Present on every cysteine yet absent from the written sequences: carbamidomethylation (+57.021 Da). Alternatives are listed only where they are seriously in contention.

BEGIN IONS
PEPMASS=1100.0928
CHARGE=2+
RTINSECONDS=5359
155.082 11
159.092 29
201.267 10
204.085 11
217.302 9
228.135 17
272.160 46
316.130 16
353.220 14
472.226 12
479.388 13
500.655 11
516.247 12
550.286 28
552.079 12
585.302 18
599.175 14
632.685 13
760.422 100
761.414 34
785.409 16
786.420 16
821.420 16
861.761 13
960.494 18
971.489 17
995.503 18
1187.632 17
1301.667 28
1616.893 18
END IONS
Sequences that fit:
1. IGVWESLLNNLAEPLSNTTK, fairly confident
Molecular formula: C98H159N25O32; Theoretical neutral mass: 2198.1583 Da; Error: +5.8 ppm; Backbone bonds with an ion: 7 of 19; Residues whose order the peaks leave open: I1-E5, S6-L7, N10-L11, A12-E13, P14-L15, S16-K20
Peak identities: imm W = 159.092; internal-LN = 228.135; internal-WE = 316.130; internal-WESL = 516.247; y5 = 550.286; b5 = 585.302; y7 = 760.422; b7 = 785.409; y9 = 960.494; b9-NH3 = 995.503; y11 = 1187.632; y12 = 1301.667

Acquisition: Proteins were subjected to digestion with trypsin. Method used for fragmentation: HCD.